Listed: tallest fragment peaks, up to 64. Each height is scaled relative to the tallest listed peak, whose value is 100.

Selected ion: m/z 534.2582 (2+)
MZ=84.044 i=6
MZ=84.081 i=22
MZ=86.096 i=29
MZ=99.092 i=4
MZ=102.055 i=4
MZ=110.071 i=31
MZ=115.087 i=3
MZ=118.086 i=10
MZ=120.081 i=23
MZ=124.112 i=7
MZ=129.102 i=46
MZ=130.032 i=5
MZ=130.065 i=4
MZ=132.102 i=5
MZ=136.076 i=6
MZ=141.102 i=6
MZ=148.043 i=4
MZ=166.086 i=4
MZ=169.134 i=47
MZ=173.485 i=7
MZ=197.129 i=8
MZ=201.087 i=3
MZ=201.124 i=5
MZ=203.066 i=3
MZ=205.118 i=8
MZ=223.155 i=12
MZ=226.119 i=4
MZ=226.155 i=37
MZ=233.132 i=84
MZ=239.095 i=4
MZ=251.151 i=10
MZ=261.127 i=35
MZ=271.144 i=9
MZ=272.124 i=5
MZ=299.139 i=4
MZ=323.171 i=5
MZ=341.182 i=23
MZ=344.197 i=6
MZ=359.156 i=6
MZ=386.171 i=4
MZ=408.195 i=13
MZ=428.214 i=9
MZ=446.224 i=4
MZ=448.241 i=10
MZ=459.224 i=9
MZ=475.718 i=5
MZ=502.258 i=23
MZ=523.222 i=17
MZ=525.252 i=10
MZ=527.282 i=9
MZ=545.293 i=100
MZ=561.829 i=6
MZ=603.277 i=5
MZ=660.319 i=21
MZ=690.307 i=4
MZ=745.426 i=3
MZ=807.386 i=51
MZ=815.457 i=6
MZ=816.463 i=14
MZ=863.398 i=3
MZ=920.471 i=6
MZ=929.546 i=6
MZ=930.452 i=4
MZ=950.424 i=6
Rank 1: M[+15.9949]LFDPKDSV
ID confidence: 99%
Modifications: oxidation on M1
Formula: C47H74N10O16S
Precursor error: +1.3 ppm
Matched intensity: 65%
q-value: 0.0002
Source protein: Endoplasmic reticulum protein SC65 (P3H4, Q92791)
Position in protein: 320-328
Species: Homo sapiens
Neutral mass: 1066.502 Da
Residues whose order the peaks leave open: K6-D7
Identified fragments:
* 545.293 = y5+
* 233.132 = a2+
* 807.386 = y7+
* 226.155 = internal PK
* 261.127 = b2+
* 86.096 = immonium L/I
* 502.258 = p-CH4SO++
* 341.182 = internal DPK
* 120.081 = immonium F
* 84.081 = immonium K-NH3
* 660.319 = y6+
* 523.222 = b4+
* 408.195 = b3+
* 118.086 = y1+
* 448.241 = y4+
* 525.252 = p-H2O++
* 459.224 = b4-CH4SO+
* 527.282 = y5-H2O+
* 428.214 = internal PKDS
* 205.118 = y2+
* 197.129 = b2-CH4SO+
* 950.424 = b8+
* 344.197 = b3-CH4SO+
* 920.471 = y8+
* 475.718 = b8++
* 863.398 = b7+
* 203.066 = internal DS

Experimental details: The biological source of the sample is Homo sapiens. Sample details: run type: fraction series; strain: SK-N-MC expressing HLA-A*02:01; material: cells; health: Ewing sarcoma; treatment: interferon gamma; dose: 100 IU/mL; time: 24 h; extract: HLA class I peptides (bb7.2 immunoprecipitation); fraction: 1. Digestion protocol: none (no protease). The spectra come from Orbitrap Fusion, and fragmentation was by HCD.